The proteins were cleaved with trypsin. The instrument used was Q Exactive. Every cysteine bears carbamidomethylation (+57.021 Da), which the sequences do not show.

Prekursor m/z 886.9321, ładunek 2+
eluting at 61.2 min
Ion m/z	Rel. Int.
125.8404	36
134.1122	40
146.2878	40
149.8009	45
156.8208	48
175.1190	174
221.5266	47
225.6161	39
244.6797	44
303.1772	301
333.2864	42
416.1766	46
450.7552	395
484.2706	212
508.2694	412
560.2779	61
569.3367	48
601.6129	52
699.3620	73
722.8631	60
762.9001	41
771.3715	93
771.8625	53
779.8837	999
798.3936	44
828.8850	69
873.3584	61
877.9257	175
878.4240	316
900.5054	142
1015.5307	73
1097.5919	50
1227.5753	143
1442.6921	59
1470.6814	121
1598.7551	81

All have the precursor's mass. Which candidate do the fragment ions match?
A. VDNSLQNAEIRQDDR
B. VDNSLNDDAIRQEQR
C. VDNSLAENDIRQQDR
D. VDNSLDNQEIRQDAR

Pick B, VDNSLNDDAIRQEQR.

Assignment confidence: 0.99
Peak assignments:
- 175.12: y1+
- 303.18: y2+
- 416.18: b4+
- 450.76: y7++
- 508.27: y8++
- 560.28: y4+
- 699.36: y5-NH3+
- 722.86: y12++
- 771.37: y13-NH3++
- 779.88: y13++
- 828.89: y14-NH3++
- 873.36: b8+
- 877.93: parent-H2O++
- 878.42: parent-NH3++
- 900.51: y7+
- 1015.53: y8+
- 1227.58: y10-NH3+
- 1442.69: a13+
- 1470.68: b13+
- 1598.76: b14+